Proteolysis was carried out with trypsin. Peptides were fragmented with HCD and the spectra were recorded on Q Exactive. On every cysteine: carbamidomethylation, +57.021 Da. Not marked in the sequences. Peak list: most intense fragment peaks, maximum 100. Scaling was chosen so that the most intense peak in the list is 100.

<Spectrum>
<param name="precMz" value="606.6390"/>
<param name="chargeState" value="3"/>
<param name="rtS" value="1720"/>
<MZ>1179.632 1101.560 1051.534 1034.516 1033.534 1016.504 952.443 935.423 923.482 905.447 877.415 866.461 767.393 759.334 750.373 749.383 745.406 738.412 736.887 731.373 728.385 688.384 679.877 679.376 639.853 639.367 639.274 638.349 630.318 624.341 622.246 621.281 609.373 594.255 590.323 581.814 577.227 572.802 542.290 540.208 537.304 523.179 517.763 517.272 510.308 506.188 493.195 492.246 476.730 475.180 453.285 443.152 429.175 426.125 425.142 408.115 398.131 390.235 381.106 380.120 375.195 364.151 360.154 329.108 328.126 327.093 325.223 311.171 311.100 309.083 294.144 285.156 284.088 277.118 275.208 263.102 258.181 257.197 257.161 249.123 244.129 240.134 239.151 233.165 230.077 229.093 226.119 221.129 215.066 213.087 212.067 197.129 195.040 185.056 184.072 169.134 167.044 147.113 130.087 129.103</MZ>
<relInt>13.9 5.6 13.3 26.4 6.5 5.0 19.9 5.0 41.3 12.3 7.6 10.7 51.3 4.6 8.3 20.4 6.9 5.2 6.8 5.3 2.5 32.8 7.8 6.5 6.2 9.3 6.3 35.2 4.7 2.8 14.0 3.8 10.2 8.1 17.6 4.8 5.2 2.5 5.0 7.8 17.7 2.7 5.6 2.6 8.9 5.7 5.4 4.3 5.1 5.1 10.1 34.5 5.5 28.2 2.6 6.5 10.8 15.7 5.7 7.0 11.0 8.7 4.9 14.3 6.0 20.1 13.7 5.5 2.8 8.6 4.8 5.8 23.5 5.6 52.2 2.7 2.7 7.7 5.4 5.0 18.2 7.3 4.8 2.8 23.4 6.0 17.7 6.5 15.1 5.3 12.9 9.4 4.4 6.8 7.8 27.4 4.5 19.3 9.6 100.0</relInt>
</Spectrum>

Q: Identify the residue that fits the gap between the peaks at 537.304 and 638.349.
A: Measured gap 101.045 versus residue mass 101.048: a match to threonine (T).

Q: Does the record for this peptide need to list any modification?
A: Yes, this peptide carries acetylation on the N-terminus.

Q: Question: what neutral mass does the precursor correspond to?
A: Result 1816.895 Da; calc: (m/z − 1.00728) × 3.

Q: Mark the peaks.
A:
147.113 y_1 +K
275.208 y_2 +K
390.235 y_3 +D
537.304 y_4 +F
638.349 y_5 +T
767.393 y_6 +E
866.461 y_7 +V
923.482 y_8 +G
1179.632 y_10 +KQ
590.323 y_10(2+)
639.853 y_11(2+) +V
688.384 y_12(2+) +P
745.406 y_13(2+) +N
215.066 b_2 +[Acetyl]-GD
329.108 b_3 +N
443.152 b_4 +N
540.208 b_5 +P
639.274 b_6 +V
952.443 b_9 +KQG
476.730 b_9(2+)
129.103 y_1-H2O
130.087 y_1-NH3
257.197 y_2-H2O
258.181 y_2-NH3
311.171 y_5-NH3(2+)
749.383 y_6-H2O
750.373 y_6-NH3
375.195 y_6-H2O(2+)
1033.534 y_9-H2O
1034.516 y_9-NH3
517.272 y_9-H2O(2+)
517.763 y_9-NH3(2+)
581.814 y_10-NH3(2+)
679.376 y_12-H2O(2+)
679.877 y_12-NH3(2+)
736.887 y_13-NH3(2+)
311.100 b_3-H2O
425.142 b_4-H2O
426.125 b_4-NH3
523.179 b_5-NH3
622.246 b_6-NH3
877.415 b_8-H2O
935.423 b_9-NH3
169.134 internal PV-CO
197.129 internal PV
221.129 internal TF-CO
229.093 internal NN
230.077 internal DN
244.129 internal DK
249.123 internal TF
257.161 internal KQ
263.102 internal FD
285.156 internal QGV
325.223 internal PVK
364.151 internal TFD
453.285 internal PVKQ
492.246 internal TFDK
493.195 internal ETFD
609.373 internal PVKQGV

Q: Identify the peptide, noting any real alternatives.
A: [Acetyl]-GDNNPVKQGVETFDKK
Probability correct: 0.99

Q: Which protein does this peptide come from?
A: Thymosin beta (TYBA, B5X5D9), residues 2 to 17.

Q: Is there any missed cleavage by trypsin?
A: 2 (after K7 and K15).

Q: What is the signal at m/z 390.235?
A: At m/z 390.235: y_3, corresponding to the last 3 residues (DKK), charge 1+.

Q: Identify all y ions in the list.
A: y1, y2, y3, y4, y5, y6, y7, y8, y10, y11, y12 and y13.